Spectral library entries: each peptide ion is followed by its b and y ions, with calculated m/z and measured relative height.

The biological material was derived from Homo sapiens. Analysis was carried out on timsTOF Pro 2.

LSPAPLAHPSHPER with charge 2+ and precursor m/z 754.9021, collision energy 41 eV
369.213 64% <b4>
401.214 100% <y3>
466.266 85% <b5>
538.273 57% <y4>
625.305 44% <y5>
722.358 94% <y6>
787.446 76% <b8>
859.417 38% <y7>
930.454 57% <y8>
1140.591 38% <y10>
1308.681 17% <y12>

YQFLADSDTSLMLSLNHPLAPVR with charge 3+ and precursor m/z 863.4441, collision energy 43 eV
292.129 34% <b2>
371.240 28% <y3>
439.198 34% <b3>
442.277 43% <y4>
552.320 41% <y10 2+>
555.361 67% <y5>
608.862 86% <y11 2+>
652.414 83% <y6>
730.924 54% <y13 2+>
774.440 70% <y14 2+>
789.473 45% <y7>
903.516 100% <y8>
925.993 39% <y17 2+>
968.959 59% <b17 2+>
983.507 54% <y18 2+>
1019.025 64% <y19 2+>
1075.567 64% <y20 2+>
1103.632 19% <y10>
1149.102 35% <y21 2+>
1216.716 58% <y11>
1460.841 47% <y13>

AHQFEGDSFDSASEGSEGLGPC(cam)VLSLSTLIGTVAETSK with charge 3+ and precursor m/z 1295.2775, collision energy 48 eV
337.162 64% <b3>
464.235 96% <y4>
535.272 91% <y5>
613.273 48% <b5>
792.410 100% <y8>
905.494 86% <y9>
938.508 57% <y18 2+>
976.401 60% <b19 2+>
1018.578 43% <y10>
1052.072 68% <y21 2+>
1160.109 65% <y23 2+>
1182.987 93% <b23 2+>
1206.658 62% <y12>
1296.657 28% <y26 2+>
1319.742 64% <y13>
1339.587 72% <b26 2+>
1490.169 84% <b29 2+>
1508.592 36% <b14>
1546.711 36% <b30 2+>
1607.769 95% <y32 2+>

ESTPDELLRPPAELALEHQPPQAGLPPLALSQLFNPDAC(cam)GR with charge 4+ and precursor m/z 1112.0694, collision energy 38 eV
392.171 44% <y3>
675.288 100% <y6>
789.331 62% <y7>
878.446 84% <y16 2+>
885.420 6% <b8>
936.399 64% <y8>
1049.483 68% <y9>
1064.039 50% <b19 2+>
1112.566 58% <b20 2+>
1177.542 54% <y10>
1289.151 83% <b24 2+>
1345.693 84% <b25 2+>
1377.658 26% <y12>

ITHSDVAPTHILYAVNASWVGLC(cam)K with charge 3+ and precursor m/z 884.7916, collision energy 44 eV
307.143 12% <y2>
327.166 70% <b6 2+>
439.230 36% <b4>
477.249 58% <y4>
586.807 55% <b11 2+>
643.349 100% <b12 2+>
684.342 62% <y12 2+>
724.362 45% <b7>
724.880 65% <b13 2+>
760.399 70% <b14 2+>
762.397 96% <y6>
809.933 39% <b15 2+>
821.415 66% <b8>
849.429 37% <y7>
865.956 42% <y15 2+>
920.466 36% <y8>
922.463 52% <b9>
1000.525 30% <y18 2+>
1034.509 34% <y9>
1133.577 42% <y10>
1151.089 60% <y21 2+>
1204.614 70% <y11>
1219.618 25% <y22 2+>
1367.678 45% <y12>

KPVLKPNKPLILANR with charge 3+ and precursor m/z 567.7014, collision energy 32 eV
289.162 39% <y2>
360.199 89% <y3>
398.756 100% <y7 2+>
438.307 30% <b4>
473.283 56% <y4>
519.825 38% <y9 2+>
586.367 43% <y5>
632.398 37% <y11 2+>
663.455 33% <b6>
699.451 35% <y6>
777.498 50% <b7>
787.001 27% <y14 2+>
796.504 26% <y7>
905.593 16% <b8>
924.599 79% <y8>
1038.642 34% <y9>
1135.695 15% <y10>
1263.790 19% <y11>

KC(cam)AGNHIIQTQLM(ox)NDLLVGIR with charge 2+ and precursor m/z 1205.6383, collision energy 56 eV
781.377 51% <b7>
894.461 100% <b8>
1046.566 51% <y9>
1123.568 62% <b10>
1159.650 53% <y10>
1287.709 60% <y11>
1364.710 24% <b12>
1516.815 42% <y13>

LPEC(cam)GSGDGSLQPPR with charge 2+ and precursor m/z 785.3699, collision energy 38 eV
272.172 74% <y2>
340.187 66% <b3>
369.224 81% <y3>
497.283 81% <y4>
500.217 49% <b4>
754.421 56% <y7>
816.319 45% <b8>
926.469 45% <y9>
1070.522 100% <y11>
1230.553 65% <y12>
1359.596 25% <y13>

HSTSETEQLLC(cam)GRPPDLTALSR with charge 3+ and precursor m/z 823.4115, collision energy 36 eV
225.098 39% <b2>
591.833 58% <y11 2+>
643.268 46% <b6>
660.404 64% <y6>
671.848 100% <y12 2+>
728.390 92% <y13 2+>
969.536 50% <y9>
1122.568 84% <y20 2+>
1166.084 79% <y21 2+>

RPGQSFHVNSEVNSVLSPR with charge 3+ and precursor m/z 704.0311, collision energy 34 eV
311.183 37% <b3>
405.704 100% <b7 2+>
455.238 92% <b8 2+>
472.288 26% <y4>
512.260 68% <b9 2+>
526.273 14% <b5>
555.776 5% <b10 2+>
571.356 41% <y5>
620.297 83% <b11 2+>
658.388 73% <y6>
669.831 89% <b12 2+>
673.342 65% <b6>
726.853 41% <b13 2+>
770.369 61% <b14 2+>
772.431 54% <y7>
810.401 42% <b7>
871.500 31% <y8>
977.492 83% <y18 2+>
1000.542 26% <y9>
1087.574 17% <y10>
1201.617 30% <y11>
1300.686 25% <y12>